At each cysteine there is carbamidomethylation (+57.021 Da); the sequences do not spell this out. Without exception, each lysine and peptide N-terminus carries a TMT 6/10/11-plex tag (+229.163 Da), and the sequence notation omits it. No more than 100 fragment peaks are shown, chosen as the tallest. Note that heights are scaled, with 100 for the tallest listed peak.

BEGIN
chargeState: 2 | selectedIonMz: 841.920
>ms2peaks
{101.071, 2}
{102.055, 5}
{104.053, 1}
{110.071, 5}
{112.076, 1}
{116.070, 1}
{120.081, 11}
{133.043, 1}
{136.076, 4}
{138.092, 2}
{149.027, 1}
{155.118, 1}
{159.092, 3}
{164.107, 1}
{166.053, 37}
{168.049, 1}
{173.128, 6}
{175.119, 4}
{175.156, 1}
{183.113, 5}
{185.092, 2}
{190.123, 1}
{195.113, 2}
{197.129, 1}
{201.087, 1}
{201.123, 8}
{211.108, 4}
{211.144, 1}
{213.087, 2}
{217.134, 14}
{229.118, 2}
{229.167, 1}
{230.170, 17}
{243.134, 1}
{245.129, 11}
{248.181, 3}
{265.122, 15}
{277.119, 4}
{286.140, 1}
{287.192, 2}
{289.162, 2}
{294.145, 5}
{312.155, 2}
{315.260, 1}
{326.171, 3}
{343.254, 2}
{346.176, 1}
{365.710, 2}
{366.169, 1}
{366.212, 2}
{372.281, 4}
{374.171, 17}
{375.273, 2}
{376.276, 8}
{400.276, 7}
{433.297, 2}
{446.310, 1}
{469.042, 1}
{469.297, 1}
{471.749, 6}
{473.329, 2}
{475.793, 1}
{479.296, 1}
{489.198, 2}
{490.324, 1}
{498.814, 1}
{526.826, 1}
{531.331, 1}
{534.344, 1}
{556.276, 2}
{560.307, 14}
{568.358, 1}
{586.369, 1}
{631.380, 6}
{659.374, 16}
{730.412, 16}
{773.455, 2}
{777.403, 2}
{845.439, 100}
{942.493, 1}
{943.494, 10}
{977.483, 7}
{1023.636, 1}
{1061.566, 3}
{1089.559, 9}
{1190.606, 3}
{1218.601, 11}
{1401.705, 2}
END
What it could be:
  GICVADPFEVTVM[Oxidation] 99%
Mods: oxidation on M13
Calculated mass: 1681.8258 Da
Backbone bonds with an ion: 12 of 12
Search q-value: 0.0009
Cleavage: one end was not made by the enzyme
Order taken from the database: none
Ion assignments: 102.06 imm. E; 104.05 imm. M; 120.08 imm. F; 133.04 imm. C(cam); 166.05 y1; 185.09 int(DP-CO); 201.12 y2-CH4SO; 211.11 int(EV-H2O); 213.09 int(DP); 217.13 int(PF-CO); 229.12 int(EV); 230.17 intact tag; 245.13 int(PF); 265.12 y2; 277.12 int(FE); 286.14 int(VAD); 287.19 b1; 366.17 y3; 372.28 a2; 374.17 int(PFE); 400.28 b2; 489.20 int(DPFE); 560.31 b3; 631.38 a4; 659.37 b4; 730.41 b5; 845.44 b6; 942.49 b7; 1061.57 a8; 1089.56 b8; 1190.61 a9; 1218.60 b9

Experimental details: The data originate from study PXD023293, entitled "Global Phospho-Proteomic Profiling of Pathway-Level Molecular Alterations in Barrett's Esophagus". Species: Homo sapiens. Recorded for this sample: material: esophageal biopsy; multiplexed: Barrett's esophagus, paired adjacent normal and non-Barrett's control biopsies. Digestion protease: trypsin. MS used: Q Exactive HF-X. Charge deconvolution was applied to those fragments whose charge was readable.